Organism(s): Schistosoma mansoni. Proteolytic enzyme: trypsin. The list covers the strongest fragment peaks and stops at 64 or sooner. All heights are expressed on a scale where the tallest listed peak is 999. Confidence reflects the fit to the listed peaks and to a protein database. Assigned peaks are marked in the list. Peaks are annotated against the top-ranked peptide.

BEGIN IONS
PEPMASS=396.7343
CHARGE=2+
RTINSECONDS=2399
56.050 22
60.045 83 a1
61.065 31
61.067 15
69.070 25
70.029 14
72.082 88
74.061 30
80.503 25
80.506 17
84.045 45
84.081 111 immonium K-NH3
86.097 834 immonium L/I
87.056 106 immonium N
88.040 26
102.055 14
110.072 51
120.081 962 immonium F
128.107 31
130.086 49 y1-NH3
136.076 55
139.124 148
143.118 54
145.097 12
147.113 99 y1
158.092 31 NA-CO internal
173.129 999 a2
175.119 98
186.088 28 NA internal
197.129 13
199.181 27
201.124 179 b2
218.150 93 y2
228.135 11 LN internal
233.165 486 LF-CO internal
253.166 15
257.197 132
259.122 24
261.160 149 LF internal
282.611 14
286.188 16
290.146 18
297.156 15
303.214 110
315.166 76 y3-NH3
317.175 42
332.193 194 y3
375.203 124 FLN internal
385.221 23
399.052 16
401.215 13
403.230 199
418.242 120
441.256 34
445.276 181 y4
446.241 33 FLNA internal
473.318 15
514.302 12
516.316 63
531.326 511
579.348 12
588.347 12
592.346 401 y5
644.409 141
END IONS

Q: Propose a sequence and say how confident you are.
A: SLFLNAK (99%)

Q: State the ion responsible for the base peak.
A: The signal at m/z 173.129 is annotated a2: the first 2 residues (SL), charge 1+, minus CO.